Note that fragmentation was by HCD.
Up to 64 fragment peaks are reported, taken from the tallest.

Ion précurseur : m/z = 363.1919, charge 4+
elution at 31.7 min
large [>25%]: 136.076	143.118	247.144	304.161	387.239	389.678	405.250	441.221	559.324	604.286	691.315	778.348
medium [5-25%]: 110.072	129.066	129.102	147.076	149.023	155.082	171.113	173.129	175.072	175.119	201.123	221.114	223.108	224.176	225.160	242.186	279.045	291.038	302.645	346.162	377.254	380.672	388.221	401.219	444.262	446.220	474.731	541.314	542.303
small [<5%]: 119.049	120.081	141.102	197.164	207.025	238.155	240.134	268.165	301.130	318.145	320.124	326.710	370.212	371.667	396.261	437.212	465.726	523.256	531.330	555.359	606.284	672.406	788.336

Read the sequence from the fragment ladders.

Converting the precursor at m/z 363.1919 (4+) to neutral mass gives 1448.738 Da.

y ladder (C-terminus first), start = water + proton (19.018):
y1 175.119: +156.101 = R
y2 304.161: +129.042 = E
y3 441.221: +137.060 = H
y4 604.286: +163.065 = Y
y5 691.315: +87.029 = S
y6 778.348: +87.033 = S
The last y ion falls 671.40 short of MH+, which corresponds to a gap of unknown composition

b series read N-terminus first; origin at a proton (1.007):
b2 242.186: +241.179 = tentatively K + L/I, order unknown
b3 405.250: +163.064 = Y
b5 559.324: +154.074 = tentatively G + P, order unknown
b6 672.406: +113.082 = L/I

Partial sequence: (241.179 Da)Y(154.074 Da)LSSYHER. Mass does not tell L from I, so L stands for either.

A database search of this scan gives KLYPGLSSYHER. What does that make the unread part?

KL accounts for the 241.179 gap (calc. 241.179).
PG accounts for the 154.074 gap (calc. 154.074).
The peptide's calculated mass is 1448.741 Da.

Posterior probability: 99%
Peak labels:
110.072: imm. H
136.076: imm. Y
143.118: int(GL-CO)
147.076: int(SS-CO)
155.082: int(PG)
171.113: int(GL)
173.129: int(LS-CO)
175.072: int(SS)
175.119: y1
201.123: int(LS)
221.114: y3²⁺
224.176: b2-H2O
225.160: b2-NH3
242.186: b2
268.165: int(PGL)
301.130: int(YH)
302.645: y4²⁺
304.161: y2
318.145: int(YPG)
346.162: y5²⁺
377.254: a3
380.672: y6-H2O²⁺
387.239: b3-H2O
388.221: b3-NH3
389.678: y6²⁺
405.250: b3
437.212: y7-H2O²⁺
441.221: y3
446.220: y7²⁺
465.726: y8-H2O²⁺
474.731: y8²⁺
523.256: y9²⁺
531.330: a5
541.314: b5-H2O
559.324: b5
604.286: y4
672.406: b6
691.315: y5
778.348: y6